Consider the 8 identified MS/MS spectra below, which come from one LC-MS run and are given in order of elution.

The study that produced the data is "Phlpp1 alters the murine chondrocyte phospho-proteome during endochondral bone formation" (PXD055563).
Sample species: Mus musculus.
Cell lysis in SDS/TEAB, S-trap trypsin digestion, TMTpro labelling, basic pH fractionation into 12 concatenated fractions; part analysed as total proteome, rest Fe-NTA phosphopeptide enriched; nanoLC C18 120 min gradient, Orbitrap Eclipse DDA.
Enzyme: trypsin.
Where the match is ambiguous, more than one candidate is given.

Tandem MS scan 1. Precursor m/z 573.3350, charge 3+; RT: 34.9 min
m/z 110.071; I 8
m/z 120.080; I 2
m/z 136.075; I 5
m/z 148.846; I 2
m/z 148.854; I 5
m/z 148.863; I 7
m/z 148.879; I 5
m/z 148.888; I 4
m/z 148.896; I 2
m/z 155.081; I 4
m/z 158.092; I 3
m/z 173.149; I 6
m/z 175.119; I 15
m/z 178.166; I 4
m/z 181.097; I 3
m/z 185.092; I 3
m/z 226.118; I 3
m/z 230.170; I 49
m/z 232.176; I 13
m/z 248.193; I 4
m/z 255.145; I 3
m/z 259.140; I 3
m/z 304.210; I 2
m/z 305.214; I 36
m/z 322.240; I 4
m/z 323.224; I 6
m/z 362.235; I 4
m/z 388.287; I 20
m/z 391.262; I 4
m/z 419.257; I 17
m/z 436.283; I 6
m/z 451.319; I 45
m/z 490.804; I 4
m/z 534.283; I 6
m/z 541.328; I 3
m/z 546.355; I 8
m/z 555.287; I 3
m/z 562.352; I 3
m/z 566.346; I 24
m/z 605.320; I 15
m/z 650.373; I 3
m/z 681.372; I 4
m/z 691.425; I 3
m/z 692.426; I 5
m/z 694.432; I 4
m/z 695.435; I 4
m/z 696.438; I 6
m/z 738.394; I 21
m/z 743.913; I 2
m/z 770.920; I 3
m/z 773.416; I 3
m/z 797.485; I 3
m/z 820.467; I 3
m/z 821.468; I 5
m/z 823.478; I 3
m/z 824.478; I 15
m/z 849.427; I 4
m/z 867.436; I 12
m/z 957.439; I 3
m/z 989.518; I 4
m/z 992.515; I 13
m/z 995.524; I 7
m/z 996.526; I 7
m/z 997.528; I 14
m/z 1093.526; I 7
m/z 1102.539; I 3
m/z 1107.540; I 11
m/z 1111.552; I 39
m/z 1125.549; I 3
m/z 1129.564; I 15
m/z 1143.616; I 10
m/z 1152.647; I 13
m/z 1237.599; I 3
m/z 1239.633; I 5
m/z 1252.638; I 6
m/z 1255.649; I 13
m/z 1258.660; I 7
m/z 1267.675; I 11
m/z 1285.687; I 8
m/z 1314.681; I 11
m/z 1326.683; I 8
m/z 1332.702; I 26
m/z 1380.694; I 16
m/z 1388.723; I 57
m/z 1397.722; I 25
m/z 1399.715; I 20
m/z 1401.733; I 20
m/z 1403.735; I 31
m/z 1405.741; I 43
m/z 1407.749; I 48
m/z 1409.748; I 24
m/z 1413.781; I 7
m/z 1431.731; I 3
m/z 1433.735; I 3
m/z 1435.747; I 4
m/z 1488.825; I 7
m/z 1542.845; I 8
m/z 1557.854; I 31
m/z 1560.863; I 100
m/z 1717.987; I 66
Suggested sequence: [+304.2071]-NK[+304.2071]EGDDK[+304.2071], good, 90%
Error: +0.2 ppm | Intensity explained: 21% | Cleavages seen: 6 of 6 | Protein: Zinc finger RNA-binding protein (Zfr, O88532)
Assignments:
1717.987,p
451.319,y1
305.214,tag ion
566.346,y2
738.394,y4
419.257,b1
1152.647,b5
867.436,y5
1267.675,b6
849.427,y5-H2O
681.372,y3
391.262,a1
490.804,b3^2+
650.373,y6^2+

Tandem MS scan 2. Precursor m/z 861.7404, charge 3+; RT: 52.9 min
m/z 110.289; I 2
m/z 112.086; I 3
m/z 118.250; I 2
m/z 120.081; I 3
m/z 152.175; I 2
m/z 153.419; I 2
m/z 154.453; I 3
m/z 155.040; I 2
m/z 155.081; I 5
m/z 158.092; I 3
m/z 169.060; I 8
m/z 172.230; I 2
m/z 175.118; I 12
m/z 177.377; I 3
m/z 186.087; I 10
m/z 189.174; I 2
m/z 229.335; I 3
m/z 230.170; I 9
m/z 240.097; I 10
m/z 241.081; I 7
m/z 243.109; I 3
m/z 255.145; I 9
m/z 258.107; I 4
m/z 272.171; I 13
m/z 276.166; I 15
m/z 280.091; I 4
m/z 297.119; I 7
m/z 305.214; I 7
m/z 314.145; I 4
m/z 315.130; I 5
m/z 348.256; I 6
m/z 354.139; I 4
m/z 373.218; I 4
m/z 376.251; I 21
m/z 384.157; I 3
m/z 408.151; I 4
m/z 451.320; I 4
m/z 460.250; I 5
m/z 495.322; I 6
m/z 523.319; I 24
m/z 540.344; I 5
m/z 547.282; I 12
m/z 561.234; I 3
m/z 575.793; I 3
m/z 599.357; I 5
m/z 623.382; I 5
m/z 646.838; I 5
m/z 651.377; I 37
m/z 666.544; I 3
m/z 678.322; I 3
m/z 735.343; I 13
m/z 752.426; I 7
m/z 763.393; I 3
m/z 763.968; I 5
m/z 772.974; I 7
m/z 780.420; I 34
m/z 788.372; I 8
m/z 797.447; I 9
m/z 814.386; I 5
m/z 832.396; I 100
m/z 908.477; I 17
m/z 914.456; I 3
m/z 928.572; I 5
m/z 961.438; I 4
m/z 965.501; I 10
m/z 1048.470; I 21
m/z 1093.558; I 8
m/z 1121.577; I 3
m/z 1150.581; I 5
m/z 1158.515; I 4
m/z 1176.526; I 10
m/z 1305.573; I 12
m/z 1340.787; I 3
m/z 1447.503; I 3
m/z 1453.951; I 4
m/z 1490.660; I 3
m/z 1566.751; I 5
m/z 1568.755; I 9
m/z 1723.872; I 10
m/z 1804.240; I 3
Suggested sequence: [+304.2071]-AFQEQGQGQEQSEPGMSSTPR, firm, 99%
Error: +0.1 ppm | Intensity explained: 73% | Cleavages seen: 20 of 20 | Protein: Protein phosphatase Slingshot homolog 3 (Ssh3, Q8K330)
Assignments:
832.396,y8
651.377,b3
780.420,b4
523.319,b2
376.251,b1
1048.470,y10
908.477,b5
735.343,y7
272.171,y2
1305.573,y12
547.282,y5
175.118,y1
1176.526,y11
186.087,internal-QG
240.097,internal-QE-H2O
965.501,b6
255.145,y2-NH3
1093.558,b7
305.214,tag ion
297.119,internal-EQG-H2O
752.426,a4
348.256,a1
495.322,a2
155.081,internal-PG
315.130,internal-EQG
623.382,a3
460.250,y4
1150.581,b8
814.386,y8-H2O
961.438,y9
314.145,internal-QGQ
1158.515,y11-H2O
258.107,internal-QE
373.218,y3
120.081,imm. F
561.234,internal-PGMSST
1490.660,y14
763.393,b4-NH3
678.322,y6
112.086,imm. R-NH3
243.109,internal-GQG
158.092,y1-NH3

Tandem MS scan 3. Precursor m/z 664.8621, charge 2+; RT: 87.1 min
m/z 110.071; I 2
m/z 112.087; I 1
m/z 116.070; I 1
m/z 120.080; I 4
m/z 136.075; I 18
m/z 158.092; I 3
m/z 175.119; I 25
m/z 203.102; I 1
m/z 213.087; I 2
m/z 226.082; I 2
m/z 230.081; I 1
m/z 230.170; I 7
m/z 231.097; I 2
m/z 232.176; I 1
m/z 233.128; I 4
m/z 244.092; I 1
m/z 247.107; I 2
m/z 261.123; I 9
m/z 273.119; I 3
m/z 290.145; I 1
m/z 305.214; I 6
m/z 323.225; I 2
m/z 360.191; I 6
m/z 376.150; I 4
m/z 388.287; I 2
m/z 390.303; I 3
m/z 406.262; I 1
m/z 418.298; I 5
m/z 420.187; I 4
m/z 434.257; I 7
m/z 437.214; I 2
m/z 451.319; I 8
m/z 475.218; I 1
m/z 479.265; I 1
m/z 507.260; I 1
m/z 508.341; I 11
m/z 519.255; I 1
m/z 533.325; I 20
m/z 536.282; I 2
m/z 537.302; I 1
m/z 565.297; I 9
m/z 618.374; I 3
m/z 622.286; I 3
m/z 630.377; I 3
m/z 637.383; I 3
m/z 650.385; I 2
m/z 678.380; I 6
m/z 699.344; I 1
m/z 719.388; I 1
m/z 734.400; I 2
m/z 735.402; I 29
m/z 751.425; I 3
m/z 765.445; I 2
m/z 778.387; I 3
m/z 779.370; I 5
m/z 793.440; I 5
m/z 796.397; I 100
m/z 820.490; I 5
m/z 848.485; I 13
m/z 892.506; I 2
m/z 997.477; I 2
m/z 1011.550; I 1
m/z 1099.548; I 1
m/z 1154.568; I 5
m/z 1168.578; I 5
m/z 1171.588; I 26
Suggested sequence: [+304.2071]-IDPYVFDR, firm, 99%
Error: -0.0 ppm | Intensity explained: 60% | Cleavages seen: 7 of 7 | Protein: Cytosolic phospholipase A2 (Pla2g4a, P47713)
Assignments:
796.397,y6
175.119,y1
533.325,b2
136.075,imm. Y
261.123,internal-PY
360.191,internal-PYV
305.214,tag ion
779.370,y6-NH3
793.440,b4
418.298,b1
233.128,internal-PY-CO
376.150,internal-DPY
120.080,imm. F
420.187,y3-NH3
630.377,b3
273.119,y2-NH3
622.286,internal-PYVFD
158.092,y1-NH3
390.303,a1
778.387,y6-H2O
765.445,a4
437.214,y3
536.282,y4
213.087,internal-DP
892.506,b5
475.218,internal-DPYV
519.255,y4-NH3
290.145,y2
112.087,imm. R-NH3
507.260,internal-PYVF
699.344,y5
Looks chimeric with: [+304.2071]-EMLGLYTENEGK[+304.2071], charge 3, m/z 664.69; its peaks: y1 451.319, y2 508.341, b2 565.297, y3 637.383, b3 678.380, b4 735.402, y4 751.425, b5 848.485, b6 1011.550

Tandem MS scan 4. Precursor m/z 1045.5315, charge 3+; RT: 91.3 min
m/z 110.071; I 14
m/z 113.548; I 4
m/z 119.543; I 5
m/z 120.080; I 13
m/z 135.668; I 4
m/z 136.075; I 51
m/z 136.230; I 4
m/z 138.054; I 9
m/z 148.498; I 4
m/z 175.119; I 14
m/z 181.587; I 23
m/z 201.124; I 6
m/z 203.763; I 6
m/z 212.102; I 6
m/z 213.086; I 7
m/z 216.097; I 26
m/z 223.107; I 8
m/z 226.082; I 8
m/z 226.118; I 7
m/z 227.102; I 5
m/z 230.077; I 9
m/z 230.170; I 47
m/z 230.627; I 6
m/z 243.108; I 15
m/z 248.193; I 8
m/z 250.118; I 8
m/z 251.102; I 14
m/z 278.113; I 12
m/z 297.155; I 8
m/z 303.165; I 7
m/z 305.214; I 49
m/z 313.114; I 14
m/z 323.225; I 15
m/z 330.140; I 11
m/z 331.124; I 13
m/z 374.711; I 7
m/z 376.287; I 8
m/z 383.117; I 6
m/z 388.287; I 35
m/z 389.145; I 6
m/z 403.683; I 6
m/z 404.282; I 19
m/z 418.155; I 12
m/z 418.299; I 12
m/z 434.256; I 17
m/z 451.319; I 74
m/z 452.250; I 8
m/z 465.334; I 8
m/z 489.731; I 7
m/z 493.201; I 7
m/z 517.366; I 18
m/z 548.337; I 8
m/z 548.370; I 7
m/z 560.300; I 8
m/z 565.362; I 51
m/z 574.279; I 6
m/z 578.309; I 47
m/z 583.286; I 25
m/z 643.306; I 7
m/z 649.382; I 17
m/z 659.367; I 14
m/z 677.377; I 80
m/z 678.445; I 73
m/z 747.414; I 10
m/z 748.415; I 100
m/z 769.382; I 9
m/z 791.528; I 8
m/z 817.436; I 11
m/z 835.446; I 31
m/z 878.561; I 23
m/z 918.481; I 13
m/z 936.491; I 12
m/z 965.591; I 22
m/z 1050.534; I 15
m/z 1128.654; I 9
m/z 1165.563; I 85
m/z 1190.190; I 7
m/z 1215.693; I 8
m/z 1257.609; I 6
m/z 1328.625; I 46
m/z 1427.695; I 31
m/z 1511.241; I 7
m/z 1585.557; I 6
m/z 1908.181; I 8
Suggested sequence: [+304.2071]-EGSVASTNDYVSQNYSYSSILNK[+304.2071], firm, 99%
Error: +0.8 ppm | Intensity explained: 70% | Cleavages seen: 18 of 22 | Protein: Ubiquitin carboxyl-terminal hydrolase 47 (Usp47, Q8BY87)
Assignments:
748.415,b5
1165.563,b9
677.377,b4
451.319,y1
678.445,y3
136.075,imm. Y
565.362,y2
305.214,tag ion
578.309,b3
1328.625,b10
1427.695,b11
835.446,b6
216.097,internal-TN
878.561,y5
965.591,y6
434.256,b1
649.382,a4
1050.534,b8
243.108,internal-QN
313.114,internal-TND-H2O
251.102,internal-YS
659.367,b4-H2O
918.481,b7-H2O
331.124,internal-TND
418.155,internal-STND
936.491,b7
278.113,internal-NY
330.140,internal-SQN
817.436,b6-H2O
230.077,internal-ND
1128.654,y7
560.300,b3-H2O
548.337,y2-NH3
791.528,y4
1215.693,y8
223.107,internal-YS-CO
250.118,internal-NY-CO
493.201,internal-SQNY
201.124,internal-SI

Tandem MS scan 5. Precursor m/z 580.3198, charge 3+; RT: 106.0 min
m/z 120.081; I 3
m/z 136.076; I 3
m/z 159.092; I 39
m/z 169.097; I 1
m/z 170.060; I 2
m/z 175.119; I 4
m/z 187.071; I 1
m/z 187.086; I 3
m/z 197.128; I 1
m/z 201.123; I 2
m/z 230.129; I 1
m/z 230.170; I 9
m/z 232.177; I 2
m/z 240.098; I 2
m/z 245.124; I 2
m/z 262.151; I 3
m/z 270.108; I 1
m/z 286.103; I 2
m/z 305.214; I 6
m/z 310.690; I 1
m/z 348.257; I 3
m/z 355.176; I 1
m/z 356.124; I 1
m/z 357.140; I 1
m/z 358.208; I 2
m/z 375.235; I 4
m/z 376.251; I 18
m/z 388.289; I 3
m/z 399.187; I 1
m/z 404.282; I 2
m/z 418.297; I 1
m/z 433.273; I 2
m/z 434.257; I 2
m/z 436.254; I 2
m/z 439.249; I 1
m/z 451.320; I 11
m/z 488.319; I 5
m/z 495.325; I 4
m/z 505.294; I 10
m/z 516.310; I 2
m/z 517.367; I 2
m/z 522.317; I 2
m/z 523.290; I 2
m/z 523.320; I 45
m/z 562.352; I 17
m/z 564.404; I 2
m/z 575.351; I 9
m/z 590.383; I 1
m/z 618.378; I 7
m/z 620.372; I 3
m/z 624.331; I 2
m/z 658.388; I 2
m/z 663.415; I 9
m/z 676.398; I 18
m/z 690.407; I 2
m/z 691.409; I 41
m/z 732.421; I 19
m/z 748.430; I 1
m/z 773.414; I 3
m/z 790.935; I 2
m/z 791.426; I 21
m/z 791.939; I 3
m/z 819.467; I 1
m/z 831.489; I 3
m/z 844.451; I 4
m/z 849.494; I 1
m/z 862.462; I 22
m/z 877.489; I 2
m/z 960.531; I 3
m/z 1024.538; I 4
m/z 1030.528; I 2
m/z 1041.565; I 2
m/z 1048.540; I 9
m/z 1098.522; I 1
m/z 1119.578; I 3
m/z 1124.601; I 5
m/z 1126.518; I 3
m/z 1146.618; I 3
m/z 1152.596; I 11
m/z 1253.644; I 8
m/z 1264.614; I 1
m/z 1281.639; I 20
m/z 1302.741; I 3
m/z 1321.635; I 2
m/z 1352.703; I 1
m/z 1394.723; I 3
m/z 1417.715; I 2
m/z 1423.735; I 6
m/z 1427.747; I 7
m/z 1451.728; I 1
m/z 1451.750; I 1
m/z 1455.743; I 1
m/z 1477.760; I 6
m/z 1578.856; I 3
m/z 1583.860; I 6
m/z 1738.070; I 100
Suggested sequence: [+304.2071]-AFPAWADTSILSR, firm, 99%
Error: +0.1 ppm | Intensity explained: 46% | Cleavages seen: 12 of 12 | Protein: Methylmalonate-semialdehyde/malonate-semialdehyde dehydrogenase [acylating], mitochondrial (Aldh6a1, Q9EQ20)
Assignments:
523.320,b2
691.409,b4
159.092,imm. W
862.462,y8
791.426,y7
676.398,y6
376.251,b1
575.351,y5
663.415,a4
1048.540,y9
305.214,tag ion
488.319,y4
495.325,a2
175.119,y1
844.451,y8-H2O
375.235,y3
120.081,imm. F
348.257,a1
262.151,y2
620.372,b3
773.414,y7-H2O
1119.578,y10
358.208,y3-NH3
245.124,y2-NH3
201.123,internal-SI
658.388,y6-H2O
1030.528,y9-H2O
877.489,b5
169.097,internal-PA
849.494,a5
355.176,internal-PAW
187.071,internal-AD

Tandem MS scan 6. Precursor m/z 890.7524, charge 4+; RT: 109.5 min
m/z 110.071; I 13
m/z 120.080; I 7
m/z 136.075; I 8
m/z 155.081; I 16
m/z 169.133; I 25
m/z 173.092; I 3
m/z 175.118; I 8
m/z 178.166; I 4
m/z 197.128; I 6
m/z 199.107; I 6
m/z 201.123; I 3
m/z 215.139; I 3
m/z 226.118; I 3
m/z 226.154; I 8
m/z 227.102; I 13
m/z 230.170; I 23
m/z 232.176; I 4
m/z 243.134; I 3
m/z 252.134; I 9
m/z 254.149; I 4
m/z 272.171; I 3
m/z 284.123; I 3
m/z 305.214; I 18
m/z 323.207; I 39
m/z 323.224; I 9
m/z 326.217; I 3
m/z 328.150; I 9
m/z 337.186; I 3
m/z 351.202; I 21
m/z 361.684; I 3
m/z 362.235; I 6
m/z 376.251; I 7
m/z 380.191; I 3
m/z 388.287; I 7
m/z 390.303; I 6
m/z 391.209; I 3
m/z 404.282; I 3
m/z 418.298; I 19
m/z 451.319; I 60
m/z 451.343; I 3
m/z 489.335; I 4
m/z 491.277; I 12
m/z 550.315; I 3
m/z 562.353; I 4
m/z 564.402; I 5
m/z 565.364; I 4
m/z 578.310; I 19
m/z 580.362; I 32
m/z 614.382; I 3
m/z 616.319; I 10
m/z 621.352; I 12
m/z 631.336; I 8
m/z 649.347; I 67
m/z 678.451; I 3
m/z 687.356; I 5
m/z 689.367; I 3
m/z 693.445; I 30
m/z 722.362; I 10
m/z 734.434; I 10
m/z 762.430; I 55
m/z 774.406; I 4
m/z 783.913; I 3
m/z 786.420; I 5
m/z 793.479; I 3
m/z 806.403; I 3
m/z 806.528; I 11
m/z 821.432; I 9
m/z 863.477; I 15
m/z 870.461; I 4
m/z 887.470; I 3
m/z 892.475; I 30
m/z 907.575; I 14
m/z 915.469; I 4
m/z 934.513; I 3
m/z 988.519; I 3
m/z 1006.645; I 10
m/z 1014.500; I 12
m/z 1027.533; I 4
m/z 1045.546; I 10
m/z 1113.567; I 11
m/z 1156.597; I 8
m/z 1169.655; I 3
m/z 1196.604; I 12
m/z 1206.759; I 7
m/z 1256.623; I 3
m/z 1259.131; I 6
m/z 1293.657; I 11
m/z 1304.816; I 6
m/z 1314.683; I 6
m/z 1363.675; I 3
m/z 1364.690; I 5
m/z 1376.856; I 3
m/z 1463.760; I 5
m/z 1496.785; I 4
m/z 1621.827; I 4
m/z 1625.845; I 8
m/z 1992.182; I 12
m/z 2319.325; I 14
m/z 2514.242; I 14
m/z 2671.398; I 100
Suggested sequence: [+304.2071]-GESALEPGPVPETPAGGPVHAVTVVTLLEK[+304.2071], firm, 99%
Error: +0.3 ppm | Intensity explained: 45% | Cleavages seen: 17 of 29 | Protein: Caveolae-associated protein 3 (Cavin3, Q91VJ2)
Assignments:
649.347,b4
451.319,y1
762.430,b5
580.362,y2
693.445,y3
351.202,internal-PGPV
578.310,b3
305.214,tag ion
2319.325,y20
907.575,y5
110.071,imm. H
491.277,b2
1992.182,y17
621.352,a4
806.528,y4
1045.546,b8
1006.645,y6
734.434,a5
328.150,internal-PET
252.134,internal-PGP
631.336,b4-H2O
1206.759,y8
362.235,b1
254.149,internal-GPV
562.353,y2-H2O
1027.533,b8-H2O
284.123,internal-EPG
226.118,internal-PAG
550.315,a3
988.519,b7
391.209,internal-GPVH
380.191,internal-PAGGP
1376.856,y10

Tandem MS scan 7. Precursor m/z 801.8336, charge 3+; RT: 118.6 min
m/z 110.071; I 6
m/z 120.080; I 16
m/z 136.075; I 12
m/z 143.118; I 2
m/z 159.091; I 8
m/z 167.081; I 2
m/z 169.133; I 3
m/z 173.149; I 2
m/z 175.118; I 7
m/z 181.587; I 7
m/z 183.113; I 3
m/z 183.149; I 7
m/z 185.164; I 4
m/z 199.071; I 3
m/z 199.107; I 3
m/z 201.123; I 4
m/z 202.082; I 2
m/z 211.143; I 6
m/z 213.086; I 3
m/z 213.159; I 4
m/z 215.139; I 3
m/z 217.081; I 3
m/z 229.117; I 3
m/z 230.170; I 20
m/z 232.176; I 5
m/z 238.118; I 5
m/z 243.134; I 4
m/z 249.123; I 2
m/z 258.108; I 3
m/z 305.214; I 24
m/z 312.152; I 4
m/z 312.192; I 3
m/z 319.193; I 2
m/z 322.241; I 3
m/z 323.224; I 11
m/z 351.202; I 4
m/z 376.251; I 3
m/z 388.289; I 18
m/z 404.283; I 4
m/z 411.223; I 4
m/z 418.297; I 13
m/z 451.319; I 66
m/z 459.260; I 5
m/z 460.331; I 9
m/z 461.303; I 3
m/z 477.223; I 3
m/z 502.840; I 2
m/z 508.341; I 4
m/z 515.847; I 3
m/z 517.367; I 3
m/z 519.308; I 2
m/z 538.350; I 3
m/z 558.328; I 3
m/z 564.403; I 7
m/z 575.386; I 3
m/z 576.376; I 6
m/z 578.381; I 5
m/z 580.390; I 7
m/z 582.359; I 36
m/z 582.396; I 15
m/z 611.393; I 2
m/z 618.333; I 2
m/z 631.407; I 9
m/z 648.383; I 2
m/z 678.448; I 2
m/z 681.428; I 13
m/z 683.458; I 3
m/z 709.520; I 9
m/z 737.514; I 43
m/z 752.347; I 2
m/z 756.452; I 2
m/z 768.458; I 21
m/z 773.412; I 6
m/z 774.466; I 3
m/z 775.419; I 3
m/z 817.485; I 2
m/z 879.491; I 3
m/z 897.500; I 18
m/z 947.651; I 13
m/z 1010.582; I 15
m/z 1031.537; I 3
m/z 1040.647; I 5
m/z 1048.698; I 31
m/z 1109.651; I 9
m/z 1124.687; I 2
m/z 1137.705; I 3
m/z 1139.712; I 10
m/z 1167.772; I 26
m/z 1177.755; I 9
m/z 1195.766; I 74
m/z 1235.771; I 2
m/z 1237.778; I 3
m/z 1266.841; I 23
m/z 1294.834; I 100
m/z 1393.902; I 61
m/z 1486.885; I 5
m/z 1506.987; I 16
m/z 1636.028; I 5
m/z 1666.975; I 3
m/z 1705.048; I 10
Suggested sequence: [+304.2071]-K[+304.2071]PITFVVLESVMK[+304.2071], firm, 99%
Error: -0.1 ppm | Intensity explained: 69% | Cleavages seen: 11 of 12 | Protein: RNA N(6)-adenosine-methyltransferase METTL16 (Mettl16, Q9CQG2)
Assignments:
1294.834,b6
1195.766,b5
451.319,y1
1393.902,b7
737.514,b1
582.359,y2
1048.698,b4
1167.772,a5
305.214,tag ion
1266.841,a6
768.458,y4
897.500,y5
120.080,imm. F
1506.987,b8
1010.582,y6
681.428,y3
947.651,b3
1705.048,b10-H2O
1177.755,b5-H2O
1109.651,y7
709.520,a1
183.149,internal-PI-CO
211.143,internal-PI
1636.028,b9
459.260,internal-PITF
185.164,internal-VL-CO
243.134,internal-LE
213.159,internal-VL
558.328,internal-PITFV
215.139,internal-IT
312.192,internal-PIT
515.847,b4-H2O^2+
879.491,y5-H2O
1666.975,y12
217.081,internal-ES
199.071,internal-ES-H2O
249.123,internal-TF

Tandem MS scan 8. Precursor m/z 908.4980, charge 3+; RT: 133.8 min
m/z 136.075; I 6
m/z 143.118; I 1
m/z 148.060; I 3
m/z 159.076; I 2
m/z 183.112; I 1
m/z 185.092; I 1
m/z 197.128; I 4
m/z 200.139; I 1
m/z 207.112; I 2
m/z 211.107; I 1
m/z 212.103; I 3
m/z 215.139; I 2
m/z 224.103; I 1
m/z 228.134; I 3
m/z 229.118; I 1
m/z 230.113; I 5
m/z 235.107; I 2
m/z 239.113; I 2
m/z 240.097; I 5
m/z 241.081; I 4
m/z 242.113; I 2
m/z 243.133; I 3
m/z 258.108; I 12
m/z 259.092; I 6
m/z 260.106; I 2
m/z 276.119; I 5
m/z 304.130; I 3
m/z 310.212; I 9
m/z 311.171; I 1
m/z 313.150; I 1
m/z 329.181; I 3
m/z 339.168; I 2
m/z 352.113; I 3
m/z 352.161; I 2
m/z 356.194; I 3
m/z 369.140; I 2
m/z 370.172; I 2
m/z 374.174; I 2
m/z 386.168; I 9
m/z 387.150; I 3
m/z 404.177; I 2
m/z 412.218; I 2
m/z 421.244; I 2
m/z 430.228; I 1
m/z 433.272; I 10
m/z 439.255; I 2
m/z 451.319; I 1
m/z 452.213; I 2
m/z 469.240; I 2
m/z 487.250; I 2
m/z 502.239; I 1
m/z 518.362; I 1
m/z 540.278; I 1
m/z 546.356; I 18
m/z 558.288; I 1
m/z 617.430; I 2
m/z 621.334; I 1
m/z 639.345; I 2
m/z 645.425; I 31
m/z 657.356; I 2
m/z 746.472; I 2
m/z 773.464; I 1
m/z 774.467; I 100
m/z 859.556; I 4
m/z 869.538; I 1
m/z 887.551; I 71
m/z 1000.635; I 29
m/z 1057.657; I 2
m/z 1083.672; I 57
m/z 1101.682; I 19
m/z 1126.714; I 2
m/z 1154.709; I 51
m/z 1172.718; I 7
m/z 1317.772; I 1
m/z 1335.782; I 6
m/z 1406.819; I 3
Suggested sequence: [+304.2071]-QIVEILTAYASAVGIGTTQVQQE, firm, 99%
Error: +0.3 ppm | Intensity explained: 87% | Cleavages seen: 13 of 22 | Protein: MICOS complex subunit Mic60 (Immt, Q8CAQ8)
Assignments:
774.467,b4
887.551,b5
1083.672,b7-H2O
1154.709,b8-H2O
645.425,b3
1000.635,b6
1101.682,b7
546.356,b2
258.108,y2-H2O
433.272,b1
386.168,y3-H2O
1172.718,b8
259.092,y2-NH3
136.075,imm. Y
1335.782,b9
230.113,internal-TQ
276.119,y2
197.128,internal-LT-H2O
859.556,a5
148.060,y1
243.133,internal-EI
228.134,internal-QV
329.181,internal-TQV
387.150,y3-NH3
212.103,internal-TQ-H2O
1406.819,b10
356.194,internal-QVQ
235.107,internal-AY
404.177,y3
746.472,a4
207.112,internal-AY-CO
215.139,internal-LT
617.430,a3
159.076,internal-AS
518.362,a2
311.171,internal-TQV-H2O
229.118,internal-VE
211.107,internal-VE-H2O
869.538,b5-H2O
1317.772,b9-H2O
430.228,internal-TTQV
200.139,internal-QV-CO